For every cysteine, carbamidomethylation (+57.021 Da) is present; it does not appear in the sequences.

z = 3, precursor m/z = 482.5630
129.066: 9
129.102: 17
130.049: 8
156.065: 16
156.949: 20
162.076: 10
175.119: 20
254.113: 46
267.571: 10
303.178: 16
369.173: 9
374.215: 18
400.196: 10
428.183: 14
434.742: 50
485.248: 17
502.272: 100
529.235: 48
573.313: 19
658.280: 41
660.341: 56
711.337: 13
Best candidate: DRQEEQSAQAQR
Confidence in the match: confident
Precursor mass error: +1.2 ppm | Share of listed intensity explained: 63% | Cleavages seen: 9 of 11 | From protein: Calcium-binding and coiled-coil domain-containing protein 1 (CALCOCO1, Q2KJ21) | Residues: 305-316 | Taxon: Bos taurus | Measured neutral mass: 1444.667 Da | Order not shown by the fragments: D1-Q3
Fragment matches: 175.119 y1 | 303.178 y2 | 374.215 y3 | 400.196 b3 | 428.183 b7-18(2+) | 485.248 y4-17 | 502.272 y4 | 529.235 b4 | 573.313 y5 | 658.280 b5 | 660.341 y6

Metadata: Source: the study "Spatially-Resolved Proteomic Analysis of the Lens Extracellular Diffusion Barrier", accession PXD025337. Sample origin: Bos taurus. The study characterises proteins that may form the extracellular diffusion barrier in the bovine lens. Three regions of the lens cortex, defined by dye penetration, were isolated by laser capture microdissection. Soluble and insoluble protein fractions from each region were compared by quantitative proteomics. Sample details: material: lens cortex (laser capture microdissected). Protease used: trypsin. Note that the data were acquired on Q Exactive Plus with HCD fragmentation.